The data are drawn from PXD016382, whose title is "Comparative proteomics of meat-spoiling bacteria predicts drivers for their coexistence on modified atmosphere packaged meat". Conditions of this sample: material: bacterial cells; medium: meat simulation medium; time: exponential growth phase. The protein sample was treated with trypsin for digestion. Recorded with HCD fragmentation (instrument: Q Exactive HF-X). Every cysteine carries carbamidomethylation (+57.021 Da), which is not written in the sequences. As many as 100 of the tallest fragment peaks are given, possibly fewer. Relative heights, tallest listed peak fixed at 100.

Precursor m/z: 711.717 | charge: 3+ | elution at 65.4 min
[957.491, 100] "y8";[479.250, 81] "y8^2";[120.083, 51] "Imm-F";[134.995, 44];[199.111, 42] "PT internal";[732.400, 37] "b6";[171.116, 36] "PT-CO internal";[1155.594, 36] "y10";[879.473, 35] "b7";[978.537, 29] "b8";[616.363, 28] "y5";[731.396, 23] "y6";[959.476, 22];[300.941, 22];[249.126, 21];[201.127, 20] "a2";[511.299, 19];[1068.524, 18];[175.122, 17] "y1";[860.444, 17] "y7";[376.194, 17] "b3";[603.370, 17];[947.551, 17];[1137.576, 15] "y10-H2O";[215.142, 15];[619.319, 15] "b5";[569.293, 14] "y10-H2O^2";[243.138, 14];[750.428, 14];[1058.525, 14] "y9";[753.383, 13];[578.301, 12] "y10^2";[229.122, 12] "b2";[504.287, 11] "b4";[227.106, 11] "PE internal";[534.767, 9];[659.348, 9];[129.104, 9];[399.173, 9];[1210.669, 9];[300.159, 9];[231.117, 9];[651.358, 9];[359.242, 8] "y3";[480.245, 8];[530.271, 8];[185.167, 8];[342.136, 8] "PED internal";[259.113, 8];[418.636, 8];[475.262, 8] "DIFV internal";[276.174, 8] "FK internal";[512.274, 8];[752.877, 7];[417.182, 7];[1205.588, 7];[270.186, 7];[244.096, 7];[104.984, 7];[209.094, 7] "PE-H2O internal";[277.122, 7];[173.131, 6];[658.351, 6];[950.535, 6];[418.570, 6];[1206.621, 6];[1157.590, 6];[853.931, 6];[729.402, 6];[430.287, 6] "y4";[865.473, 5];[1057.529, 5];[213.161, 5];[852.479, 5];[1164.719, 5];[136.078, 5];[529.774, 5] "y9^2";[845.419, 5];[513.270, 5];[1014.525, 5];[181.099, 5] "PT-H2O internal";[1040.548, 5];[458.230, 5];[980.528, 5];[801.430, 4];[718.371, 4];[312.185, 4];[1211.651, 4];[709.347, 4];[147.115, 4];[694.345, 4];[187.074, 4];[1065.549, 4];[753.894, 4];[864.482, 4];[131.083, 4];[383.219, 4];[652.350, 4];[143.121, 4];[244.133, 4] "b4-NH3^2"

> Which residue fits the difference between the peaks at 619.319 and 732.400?
The interval measures 113.081 and matches leucine or isoleucine (L/I), residue mass 113.084.

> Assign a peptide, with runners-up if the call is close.
DIFKDIFVPTPEDWAALR (99%)

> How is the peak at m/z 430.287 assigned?
That peak, m/z 430.287, is y4: the last 4 residues (AALR), charge 1+.

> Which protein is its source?
Ribonucleoside-diphosphate reductase (CNY62_10775, A0A1D2L5W9, Brochothrix thermosphacta), residues 552 to 569; the same sequence is also encoded elsewhere (other genes: 1).

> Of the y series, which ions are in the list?
y1, y3, y4, y5, y6, y7, y8, y9 and y10.

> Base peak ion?
The peak at m/z 957.491 is the ion y8, which here means the last 8 residues (PEDWAALR), charge 1+.